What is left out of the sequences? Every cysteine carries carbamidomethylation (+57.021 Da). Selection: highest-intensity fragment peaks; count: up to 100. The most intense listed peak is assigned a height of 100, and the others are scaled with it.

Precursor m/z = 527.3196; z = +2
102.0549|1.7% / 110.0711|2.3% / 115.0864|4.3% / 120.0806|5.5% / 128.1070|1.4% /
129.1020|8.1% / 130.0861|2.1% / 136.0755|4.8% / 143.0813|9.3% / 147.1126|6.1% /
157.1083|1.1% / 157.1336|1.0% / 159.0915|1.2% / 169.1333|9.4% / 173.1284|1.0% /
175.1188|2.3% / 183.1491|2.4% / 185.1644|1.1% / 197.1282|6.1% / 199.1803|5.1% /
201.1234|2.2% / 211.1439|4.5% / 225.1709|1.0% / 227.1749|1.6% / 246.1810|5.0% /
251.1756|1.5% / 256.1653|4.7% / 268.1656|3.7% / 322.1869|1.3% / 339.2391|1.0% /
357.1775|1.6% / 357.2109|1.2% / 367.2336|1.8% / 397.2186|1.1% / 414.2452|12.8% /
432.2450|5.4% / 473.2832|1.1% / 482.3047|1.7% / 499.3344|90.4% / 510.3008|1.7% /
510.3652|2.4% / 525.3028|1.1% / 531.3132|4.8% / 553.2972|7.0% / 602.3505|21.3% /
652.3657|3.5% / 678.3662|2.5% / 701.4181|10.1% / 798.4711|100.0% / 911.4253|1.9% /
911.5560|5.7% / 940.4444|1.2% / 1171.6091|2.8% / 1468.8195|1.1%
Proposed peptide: AALPVAVGEVK 99%
Elemental formula: C48H84N12O14 | Share of listed intensity explained: 58% | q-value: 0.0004 | Measured neutral mass: 1052.625 Da
Peak identities: 102.05 [immonium E]; 115.09 [a2]; 129.10 [y1-18]; 130.09 [y1-17]; 143.08 [b2]; 147.11 [y1]; 169.13 [internal PV-28]; 183.15 [internal LP-28]; 197.13 [internal PV]; 211.14 [internal LP]; 246.18 [y2]; 256.17 [b3]; 268.17 [internal PVA]; 357.18 [internal AVGE]; 357.21 [y3-18]; 367.23 [internal PVAV]; 432.25 [y4]; 531.31 [y5]; 553.30 [internal PVAVGE]; 602.35 [y6]; 701.42 [y7]; 798.47 [y8]; 911.56 [y9]

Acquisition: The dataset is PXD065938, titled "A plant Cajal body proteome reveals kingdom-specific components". Taxonomy: Nicotiana benthamiana. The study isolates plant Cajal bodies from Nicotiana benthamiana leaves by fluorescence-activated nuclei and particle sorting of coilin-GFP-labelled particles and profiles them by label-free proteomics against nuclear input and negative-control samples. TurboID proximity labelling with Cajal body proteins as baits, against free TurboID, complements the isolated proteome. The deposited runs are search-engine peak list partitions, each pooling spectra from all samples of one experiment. The sample: material: leaf nuclear fractions and isolated Cajal bodies; extract: fluorescence-activated sorted nuclei and particles, crosslink reversed; method: label-free, Orbitrap Exploris 480, top20 HCD; pooled peak list. The protein sample was treated with trypsin for digestion. Note that fragments of known charge are reported as if singly charged.